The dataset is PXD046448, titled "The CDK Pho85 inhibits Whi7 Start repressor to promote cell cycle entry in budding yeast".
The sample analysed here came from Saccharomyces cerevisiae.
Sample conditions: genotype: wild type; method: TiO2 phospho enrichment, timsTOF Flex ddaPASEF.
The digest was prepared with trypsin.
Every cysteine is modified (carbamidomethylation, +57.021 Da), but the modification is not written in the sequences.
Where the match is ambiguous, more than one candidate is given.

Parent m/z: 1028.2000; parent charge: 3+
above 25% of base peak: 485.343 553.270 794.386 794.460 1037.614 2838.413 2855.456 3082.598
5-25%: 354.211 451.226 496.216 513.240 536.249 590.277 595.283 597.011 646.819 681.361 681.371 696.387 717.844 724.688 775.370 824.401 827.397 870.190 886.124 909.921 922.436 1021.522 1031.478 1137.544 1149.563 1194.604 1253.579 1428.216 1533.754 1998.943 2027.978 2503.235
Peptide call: NLPQKNYYQQQQQQQQPQNNVKIPK
Estimated confidence: 0.90
Also possible: none found
Formula: C134H212N42O42
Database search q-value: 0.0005
Protein: Regulatory protein SWI4 (SWI4, P25302)
Observed mass: 3081.578 Da
Residues the ladder does not order: N1-L2, P3-N6, P17-V21, K22-K25
Identified fragments: 485.343 [y(4)], 1037.614 [y(9)], 1194.604 [y(19)++], 2855.456 [y(23)], 1428.216 [y(23)++], 1021.522 [b(8)], 1149.563 [b(9)], 1533.754 [b(12)], 2838.413 [y(23)-NH3], 2027.978 [b(16)-H2O], 3082.598 [parent], 354.211 [int(PQK)], 513.240 [int(QQQQ)], 553.270 [int(PQNNV)], 681.371 [int(PQNNVK)], 794.386 [int(PQKNYY)]